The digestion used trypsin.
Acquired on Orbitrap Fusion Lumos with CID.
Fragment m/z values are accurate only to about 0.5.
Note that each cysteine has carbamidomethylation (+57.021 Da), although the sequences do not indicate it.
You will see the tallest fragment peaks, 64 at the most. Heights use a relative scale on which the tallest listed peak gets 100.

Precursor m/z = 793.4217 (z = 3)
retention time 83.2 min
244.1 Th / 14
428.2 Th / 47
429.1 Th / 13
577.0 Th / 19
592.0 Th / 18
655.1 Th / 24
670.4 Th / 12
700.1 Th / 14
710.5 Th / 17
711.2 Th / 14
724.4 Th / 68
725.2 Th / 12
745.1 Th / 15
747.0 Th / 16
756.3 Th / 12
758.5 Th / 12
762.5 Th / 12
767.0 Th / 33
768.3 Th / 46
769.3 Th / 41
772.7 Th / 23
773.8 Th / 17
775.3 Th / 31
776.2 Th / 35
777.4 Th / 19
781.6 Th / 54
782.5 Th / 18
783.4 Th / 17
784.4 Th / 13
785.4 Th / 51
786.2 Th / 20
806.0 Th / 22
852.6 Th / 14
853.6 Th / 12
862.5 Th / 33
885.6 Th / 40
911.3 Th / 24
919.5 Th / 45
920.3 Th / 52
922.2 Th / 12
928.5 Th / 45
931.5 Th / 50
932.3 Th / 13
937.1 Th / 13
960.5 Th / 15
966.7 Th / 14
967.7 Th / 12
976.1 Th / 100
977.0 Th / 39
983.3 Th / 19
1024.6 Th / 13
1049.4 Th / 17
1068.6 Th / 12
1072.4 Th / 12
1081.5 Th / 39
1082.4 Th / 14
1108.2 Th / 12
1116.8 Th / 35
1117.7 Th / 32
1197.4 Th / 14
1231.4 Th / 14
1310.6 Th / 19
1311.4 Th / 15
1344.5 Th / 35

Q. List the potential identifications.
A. RTTTPLDTYFNHYINLPLAK
Estimated confidence: 99%

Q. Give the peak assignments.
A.
976.1: b16++
724.4: b12++
785.4: b7+
931.5: y8+
428.2: y4+
768.3: y7+
919.5: b15++
1081.5: b18++
1116.8: b19++
862.5: b14++
655.1: y6+
806.0: b13++
786.2: b7+ M+1
1310.6: b11+
592.0: y10++
1049.4: b9+
747.0: y12++
1311.4: b11+ M+1
429.1: y4+ M+1
1024.6: b17++
932.3: y8+ M+1
670.4: b6+
1068.6: y9+

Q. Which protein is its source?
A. glutamine synthetase (A0A220K8L0), residues 51 to 70.

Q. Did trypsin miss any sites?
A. It contains 1, located after R1.